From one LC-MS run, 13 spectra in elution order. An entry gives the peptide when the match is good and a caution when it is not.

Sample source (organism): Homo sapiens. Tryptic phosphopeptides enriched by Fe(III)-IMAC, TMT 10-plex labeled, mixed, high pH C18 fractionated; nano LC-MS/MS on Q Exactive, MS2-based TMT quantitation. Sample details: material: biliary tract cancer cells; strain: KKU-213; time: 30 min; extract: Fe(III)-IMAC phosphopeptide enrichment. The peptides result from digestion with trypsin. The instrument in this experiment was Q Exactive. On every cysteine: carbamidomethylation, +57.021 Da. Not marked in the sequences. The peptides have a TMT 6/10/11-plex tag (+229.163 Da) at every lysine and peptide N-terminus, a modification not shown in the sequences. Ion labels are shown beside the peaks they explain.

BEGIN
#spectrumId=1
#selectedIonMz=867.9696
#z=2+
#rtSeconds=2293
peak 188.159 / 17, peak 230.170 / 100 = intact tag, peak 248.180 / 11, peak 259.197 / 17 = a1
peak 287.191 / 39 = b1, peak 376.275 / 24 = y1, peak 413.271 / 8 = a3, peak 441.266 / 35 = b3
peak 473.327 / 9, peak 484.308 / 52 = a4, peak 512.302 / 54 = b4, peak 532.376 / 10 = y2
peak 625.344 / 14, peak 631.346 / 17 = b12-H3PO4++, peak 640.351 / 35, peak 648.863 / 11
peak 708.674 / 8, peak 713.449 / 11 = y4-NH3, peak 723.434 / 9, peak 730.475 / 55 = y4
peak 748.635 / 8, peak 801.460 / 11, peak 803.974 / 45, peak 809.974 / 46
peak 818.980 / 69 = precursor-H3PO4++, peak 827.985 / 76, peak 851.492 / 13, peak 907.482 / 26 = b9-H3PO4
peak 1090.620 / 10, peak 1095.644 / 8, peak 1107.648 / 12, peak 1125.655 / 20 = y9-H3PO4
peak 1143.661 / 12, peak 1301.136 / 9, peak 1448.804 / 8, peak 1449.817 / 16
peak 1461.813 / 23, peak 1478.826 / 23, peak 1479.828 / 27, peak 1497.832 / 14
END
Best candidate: GPGAPAASS[Phospho]PTRK (probable) or GPGAPAAS[Phospho]SPTRK (unlikely)
Share of listed intensity explained: 53%
Protein match: Beta/gamma crystallin domain-containing protein 2 (CRYBG2, Q8N1P7)
Position in protein: 466-478

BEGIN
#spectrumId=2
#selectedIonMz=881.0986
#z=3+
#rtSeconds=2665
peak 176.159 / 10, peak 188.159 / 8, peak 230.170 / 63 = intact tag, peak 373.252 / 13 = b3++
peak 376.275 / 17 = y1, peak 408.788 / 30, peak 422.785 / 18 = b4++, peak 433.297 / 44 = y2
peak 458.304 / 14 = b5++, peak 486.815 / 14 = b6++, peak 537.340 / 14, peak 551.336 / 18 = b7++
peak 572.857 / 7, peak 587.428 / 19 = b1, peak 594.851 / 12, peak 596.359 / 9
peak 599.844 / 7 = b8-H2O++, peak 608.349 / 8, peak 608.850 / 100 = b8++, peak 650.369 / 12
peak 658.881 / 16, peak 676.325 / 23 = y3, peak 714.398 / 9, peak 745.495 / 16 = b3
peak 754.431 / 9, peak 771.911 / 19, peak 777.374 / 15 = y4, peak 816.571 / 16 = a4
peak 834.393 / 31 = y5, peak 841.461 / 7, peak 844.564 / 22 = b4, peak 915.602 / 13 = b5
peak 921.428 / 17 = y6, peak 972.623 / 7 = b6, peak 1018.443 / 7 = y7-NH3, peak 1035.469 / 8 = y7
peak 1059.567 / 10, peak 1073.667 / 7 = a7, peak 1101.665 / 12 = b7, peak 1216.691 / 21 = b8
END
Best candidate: KTGVAGEDM[Oxidation]QDNSGTY[Phospho]GK (confident)
Share of listed intensity explained: 75%
Protein match: Protein kinase C delta type (PRKCD, Q05655)
Position in protein: 319-336

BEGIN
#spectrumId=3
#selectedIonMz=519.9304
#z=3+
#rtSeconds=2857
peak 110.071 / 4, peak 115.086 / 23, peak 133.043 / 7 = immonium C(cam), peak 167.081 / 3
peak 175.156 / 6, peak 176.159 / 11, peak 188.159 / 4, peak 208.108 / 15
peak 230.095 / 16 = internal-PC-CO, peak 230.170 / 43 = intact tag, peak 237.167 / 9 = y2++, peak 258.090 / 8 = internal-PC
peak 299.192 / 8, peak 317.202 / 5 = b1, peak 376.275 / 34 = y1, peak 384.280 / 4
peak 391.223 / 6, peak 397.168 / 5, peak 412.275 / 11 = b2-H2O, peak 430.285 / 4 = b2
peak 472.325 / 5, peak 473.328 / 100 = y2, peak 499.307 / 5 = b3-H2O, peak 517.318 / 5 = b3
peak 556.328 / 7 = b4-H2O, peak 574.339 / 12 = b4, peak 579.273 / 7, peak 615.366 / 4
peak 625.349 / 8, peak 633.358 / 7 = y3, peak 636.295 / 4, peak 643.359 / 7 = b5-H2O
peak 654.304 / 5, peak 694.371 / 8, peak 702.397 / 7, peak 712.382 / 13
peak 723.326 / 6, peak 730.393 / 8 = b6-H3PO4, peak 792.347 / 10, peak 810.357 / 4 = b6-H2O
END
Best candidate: SLSGSS[Phospho]PCPK (possible) or SLSGS[Phospho]SPCPK (unlikely) or S[Phospho]LSGSSPCPK (unlikely) or SLS[Phospho]GSSPCPK (unlikely)
Protein match: Serine/arginine repetitive matrix protein 2 (SRRM2, Q9UQ35)
Position in protein: 778-787

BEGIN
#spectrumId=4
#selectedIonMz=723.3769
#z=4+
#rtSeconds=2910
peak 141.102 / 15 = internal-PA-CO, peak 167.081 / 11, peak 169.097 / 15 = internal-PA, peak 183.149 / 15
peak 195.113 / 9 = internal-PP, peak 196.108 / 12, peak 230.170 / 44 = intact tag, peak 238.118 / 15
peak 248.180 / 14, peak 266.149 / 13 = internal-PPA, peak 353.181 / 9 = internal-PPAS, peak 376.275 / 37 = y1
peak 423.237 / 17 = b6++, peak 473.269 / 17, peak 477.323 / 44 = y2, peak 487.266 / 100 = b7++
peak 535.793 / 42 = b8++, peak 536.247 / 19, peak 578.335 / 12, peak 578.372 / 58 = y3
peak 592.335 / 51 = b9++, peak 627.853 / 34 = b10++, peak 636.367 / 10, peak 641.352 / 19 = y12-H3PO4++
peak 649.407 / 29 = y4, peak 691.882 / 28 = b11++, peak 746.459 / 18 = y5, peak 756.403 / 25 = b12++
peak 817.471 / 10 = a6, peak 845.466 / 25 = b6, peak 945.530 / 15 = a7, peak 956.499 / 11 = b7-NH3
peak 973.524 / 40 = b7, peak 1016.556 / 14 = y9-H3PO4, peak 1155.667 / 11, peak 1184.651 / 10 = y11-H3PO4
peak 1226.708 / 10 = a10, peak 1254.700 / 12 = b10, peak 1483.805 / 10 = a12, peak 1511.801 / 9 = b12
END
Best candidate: RATASEQPLAQEPPASGGS[Phospho]PATTK (likely) or RATASEQPLAQEPPAS[Phospho]GGSPATTK (unlikely)
Protein match: Ladinin-1 (LAD1, O00515)
Position in protein: 283-306

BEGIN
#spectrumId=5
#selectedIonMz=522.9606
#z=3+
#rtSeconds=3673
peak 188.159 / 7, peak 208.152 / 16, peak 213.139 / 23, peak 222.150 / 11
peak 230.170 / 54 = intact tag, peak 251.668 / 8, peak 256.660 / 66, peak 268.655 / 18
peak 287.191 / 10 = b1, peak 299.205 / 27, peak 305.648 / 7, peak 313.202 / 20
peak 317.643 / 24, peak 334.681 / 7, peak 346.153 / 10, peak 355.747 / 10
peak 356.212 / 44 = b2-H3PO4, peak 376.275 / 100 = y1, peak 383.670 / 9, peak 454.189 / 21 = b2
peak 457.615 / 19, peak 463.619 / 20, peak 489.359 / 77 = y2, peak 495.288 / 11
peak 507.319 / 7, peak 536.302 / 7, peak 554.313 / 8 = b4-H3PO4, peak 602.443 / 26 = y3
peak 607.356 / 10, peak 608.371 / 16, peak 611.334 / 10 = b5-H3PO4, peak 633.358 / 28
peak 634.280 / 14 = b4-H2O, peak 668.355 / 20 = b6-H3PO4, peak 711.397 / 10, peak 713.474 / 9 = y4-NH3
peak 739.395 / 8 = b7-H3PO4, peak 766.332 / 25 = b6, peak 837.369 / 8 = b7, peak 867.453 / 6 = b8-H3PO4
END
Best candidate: GS[Phospho]PTGGAQLLK (confident)
Share of listed intensity explained: 53%
Protein match: Ribosomal RNA processing protein 1 homolog B (RRP1B, Q14684)
Position in protein: 512-522

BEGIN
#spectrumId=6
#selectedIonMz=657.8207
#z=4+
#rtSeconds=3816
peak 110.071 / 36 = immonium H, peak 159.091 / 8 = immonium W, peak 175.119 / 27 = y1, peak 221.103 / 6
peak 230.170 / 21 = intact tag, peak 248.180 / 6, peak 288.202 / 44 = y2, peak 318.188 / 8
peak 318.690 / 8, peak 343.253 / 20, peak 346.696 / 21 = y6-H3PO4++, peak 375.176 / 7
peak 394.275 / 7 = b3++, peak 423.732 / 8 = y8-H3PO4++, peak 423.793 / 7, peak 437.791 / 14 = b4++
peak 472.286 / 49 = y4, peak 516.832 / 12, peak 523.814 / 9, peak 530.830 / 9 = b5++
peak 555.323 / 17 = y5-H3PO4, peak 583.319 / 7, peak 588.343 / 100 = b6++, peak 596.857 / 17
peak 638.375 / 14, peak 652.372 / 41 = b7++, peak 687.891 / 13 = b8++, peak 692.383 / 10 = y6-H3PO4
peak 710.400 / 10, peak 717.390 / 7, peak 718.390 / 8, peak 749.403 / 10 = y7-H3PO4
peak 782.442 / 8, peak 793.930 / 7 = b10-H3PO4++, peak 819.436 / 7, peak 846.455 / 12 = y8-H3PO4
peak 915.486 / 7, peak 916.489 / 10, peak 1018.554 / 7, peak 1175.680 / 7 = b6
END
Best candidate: KLSSWDQAET[Phospho]PGHT[Phospho]PSLR (confident)
Share of listed intensity explained: 71%
Protein match: Splicing factor 3B subunit 1 (SF3B1, O75533)
Position in protein: 214-231

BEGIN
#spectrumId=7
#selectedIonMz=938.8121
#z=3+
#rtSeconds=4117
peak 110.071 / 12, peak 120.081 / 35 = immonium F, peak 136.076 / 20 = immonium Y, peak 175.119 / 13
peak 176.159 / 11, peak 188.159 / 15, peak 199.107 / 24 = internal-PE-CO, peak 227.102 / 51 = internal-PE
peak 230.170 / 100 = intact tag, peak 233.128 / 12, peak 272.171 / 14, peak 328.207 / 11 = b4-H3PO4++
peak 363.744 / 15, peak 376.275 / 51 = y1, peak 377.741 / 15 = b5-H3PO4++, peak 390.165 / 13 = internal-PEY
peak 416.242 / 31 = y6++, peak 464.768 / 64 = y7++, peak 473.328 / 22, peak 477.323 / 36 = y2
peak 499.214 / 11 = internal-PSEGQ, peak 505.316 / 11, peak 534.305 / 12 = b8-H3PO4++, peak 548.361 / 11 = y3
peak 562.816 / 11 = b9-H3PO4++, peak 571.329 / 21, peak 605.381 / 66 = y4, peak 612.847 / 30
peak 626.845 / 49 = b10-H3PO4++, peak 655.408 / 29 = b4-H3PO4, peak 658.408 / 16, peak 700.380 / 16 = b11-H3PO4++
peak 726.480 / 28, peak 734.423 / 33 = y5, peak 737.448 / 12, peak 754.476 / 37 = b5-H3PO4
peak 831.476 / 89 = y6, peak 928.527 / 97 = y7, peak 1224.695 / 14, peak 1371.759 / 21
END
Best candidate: RTVS[Phospho]VPSEGQFPEYPPEGATK (likely) or RT[Phospho]VSVPSEGQFPEYPPEGATK (unlikely)
Protein match: Isoform 2 of Ras GTPase-activating protein nGAP (RASAL2, Q9UJF2-2)
Position in protein: 131-151

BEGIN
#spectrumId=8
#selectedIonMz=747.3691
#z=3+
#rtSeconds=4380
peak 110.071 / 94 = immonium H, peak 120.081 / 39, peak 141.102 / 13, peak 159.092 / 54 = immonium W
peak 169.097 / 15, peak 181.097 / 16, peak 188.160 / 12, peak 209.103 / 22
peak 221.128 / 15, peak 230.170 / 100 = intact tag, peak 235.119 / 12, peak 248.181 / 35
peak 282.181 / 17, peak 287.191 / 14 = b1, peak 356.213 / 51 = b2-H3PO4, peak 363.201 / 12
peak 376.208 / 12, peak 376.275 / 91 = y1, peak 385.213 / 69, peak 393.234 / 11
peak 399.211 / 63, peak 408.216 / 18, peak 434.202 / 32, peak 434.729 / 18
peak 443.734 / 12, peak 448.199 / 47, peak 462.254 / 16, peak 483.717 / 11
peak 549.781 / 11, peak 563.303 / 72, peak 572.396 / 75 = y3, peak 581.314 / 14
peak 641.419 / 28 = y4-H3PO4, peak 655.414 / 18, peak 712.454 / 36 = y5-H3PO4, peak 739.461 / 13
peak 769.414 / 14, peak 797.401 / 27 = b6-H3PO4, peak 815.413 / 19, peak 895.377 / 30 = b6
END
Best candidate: GS[Phospho]PSQEWVIHAS[Phospho]PVK (probable)
Share of listed intensity explained: 47%
Protein match: Kinesin-like protein KIF24 (KIF24, Q5T7B8)
Position in protein: 635-649

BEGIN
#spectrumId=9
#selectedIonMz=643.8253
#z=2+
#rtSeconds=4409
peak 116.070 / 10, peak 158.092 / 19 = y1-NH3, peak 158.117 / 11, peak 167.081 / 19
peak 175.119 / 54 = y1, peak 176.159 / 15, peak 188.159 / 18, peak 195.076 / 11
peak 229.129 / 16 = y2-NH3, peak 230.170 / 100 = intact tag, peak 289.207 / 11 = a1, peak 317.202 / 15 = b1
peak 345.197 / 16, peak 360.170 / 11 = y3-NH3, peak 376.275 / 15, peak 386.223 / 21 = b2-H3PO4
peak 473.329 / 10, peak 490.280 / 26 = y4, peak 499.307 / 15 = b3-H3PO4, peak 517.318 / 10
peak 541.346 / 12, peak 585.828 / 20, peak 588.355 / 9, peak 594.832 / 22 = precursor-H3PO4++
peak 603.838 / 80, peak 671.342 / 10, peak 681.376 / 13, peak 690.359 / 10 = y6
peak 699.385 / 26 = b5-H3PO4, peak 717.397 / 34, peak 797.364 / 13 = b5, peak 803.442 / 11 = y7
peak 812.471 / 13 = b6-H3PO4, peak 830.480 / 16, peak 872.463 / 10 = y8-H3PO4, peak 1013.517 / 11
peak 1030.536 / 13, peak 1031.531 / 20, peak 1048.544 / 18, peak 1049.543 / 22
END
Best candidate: SS[Phospho]LAELMAR (confident)
Share of listed intensity explained: 49%
Protein match: Protein WWC3 (WWC3, Q9ULE0)
Position in protein: 1080-1088

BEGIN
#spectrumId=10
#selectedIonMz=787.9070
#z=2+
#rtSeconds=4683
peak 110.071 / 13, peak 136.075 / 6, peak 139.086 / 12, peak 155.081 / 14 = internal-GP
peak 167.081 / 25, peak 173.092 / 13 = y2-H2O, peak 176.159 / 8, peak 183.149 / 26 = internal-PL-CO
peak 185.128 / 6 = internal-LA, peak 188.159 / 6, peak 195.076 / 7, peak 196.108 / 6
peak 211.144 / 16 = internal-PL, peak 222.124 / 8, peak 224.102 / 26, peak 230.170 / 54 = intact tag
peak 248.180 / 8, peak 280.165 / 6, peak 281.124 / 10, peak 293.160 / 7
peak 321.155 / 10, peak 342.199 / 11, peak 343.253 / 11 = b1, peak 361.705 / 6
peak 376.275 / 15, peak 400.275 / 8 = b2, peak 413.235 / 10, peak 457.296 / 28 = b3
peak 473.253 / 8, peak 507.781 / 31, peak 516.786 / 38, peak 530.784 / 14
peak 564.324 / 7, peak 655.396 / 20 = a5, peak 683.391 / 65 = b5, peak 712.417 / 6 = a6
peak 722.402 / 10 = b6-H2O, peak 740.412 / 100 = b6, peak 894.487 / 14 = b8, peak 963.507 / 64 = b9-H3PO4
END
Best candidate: LGGPEGPGS[Phospho]PLLAT (confident)
Share of listed intensity explained: 61%
Protein match: INO80 complex subunit B (INO80B, Q9C086)
Position in protein: 343-356

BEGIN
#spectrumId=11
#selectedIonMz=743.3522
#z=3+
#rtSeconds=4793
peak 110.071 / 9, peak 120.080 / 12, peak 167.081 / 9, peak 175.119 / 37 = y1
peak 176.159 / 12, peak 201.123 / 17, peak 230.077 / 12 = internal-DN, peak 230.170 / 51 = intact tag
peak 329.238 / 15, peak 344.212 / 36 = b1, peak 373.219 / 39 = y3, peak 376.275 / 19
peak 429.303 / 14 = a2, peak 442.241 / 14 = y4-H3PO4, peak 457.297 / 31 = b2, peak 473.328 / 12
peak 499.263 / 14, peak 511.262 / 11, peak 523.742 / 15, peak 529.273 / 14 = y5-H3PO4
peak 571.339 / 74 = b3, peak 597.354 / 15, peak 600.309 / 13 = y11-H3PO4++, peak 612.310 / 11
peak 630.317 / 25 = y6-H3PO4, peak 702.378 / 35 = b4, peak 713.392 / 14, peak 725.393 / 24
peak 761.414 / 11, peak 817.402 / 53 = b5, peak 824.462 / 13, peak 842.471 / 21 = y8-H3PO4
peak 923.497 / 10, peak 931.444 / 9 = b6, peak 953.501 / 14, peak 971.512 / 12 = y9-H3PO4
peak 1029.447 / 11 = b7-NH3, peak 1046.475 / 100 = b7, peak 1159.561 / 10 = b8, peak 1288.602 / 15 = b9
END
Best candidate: NINMDNDLEVLTSS[Phospho]PTR (probable)
Share of listed intensity explained: 71%
Protein match: Ubiquitin carboxyl-terminal hydrolase 16 (USP16, Q9Y5T5)
Position in protein: 539-555

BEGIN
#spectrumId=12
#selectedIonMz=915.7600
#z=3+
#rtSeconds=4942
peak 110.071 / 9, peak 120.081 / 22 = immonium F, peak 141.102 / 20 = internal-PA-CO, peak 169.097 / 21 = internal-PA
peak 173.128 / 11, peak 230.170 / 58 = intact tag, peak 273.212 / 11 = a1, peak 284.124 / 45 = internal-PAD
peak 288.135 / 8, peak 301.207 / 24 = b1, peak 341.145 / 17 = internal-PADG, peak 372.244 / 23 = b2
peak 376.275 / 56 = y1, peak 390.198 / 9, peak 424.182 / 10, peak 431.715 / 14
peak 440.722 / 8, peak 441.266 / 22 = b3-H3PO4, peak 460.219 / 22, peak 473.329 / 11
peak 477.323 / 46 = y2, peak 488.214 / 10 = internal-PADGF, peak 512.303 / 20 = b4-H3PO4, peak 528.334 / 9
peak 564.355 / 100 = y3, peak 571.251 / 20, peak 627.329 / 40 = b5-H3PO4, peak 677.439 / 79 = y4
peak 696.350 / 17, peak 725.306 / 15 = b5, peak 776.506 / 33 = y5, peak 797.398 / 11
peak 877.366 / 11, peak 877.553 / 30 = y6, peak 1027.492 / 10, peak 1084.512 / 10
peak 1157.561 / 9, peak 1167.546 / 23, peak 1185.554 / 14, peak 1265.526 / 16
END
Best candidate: AAS[Phospho]ADSTTEGT[Phospho]PADGFTVLSTK (possible) or AAS[Phospho]ADS[Phospho]TTEGTPADGFTVLSTK (unlikely) or AAS[Phospho]ADST[Phospho]TEGTPADGFTVLSTK (unlikely) or AAS[Phospho]ADSTT[Phospho]EGTPADGFTVLSTK (unlikely)
Protein match: Core histone macro-H2A.1 (MACROH2A1, O75367)
Position in protein: 168-189

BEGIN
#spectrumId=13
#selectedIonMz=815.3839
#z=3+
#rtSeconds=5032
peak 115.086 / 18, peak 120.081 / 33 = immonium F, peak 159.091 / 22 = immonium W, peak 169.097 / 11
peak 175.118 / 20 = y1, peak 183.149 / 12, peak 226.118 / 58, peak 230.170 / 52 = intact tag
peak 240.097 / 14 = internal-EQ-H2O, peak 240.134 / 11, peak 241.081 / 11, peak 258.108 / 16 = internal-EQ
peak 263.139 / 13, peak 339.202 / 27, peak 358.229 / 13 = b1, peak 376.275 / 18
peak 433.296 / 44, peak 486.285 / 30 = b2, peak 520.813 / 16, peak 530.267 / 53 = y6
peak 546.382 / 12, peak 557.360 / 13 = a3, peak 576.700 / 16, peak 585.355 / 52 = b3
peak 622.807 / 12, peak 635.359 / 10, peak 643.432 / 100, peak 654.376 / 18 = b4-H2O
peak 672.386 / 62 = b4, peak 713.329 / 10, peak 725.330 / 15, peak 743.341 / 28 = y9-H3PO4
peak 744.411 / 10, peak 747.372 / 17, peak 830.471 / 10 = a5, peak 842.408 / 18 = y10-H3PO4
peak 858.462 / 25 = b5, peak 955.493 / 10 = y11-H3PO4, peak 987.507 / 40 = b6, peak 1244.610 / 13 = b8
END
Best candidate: QQVSWEQEFLVGSS[Phospho]PGGSGR (likely) or QQVSWEQEFLVGS[Phospho]SPGGSGR (unlikely)
Protein match: Spindlin interactor and repressor of chromatin-binding protein (SPINDOC, Q9BUA3)
Position in protein: 69-88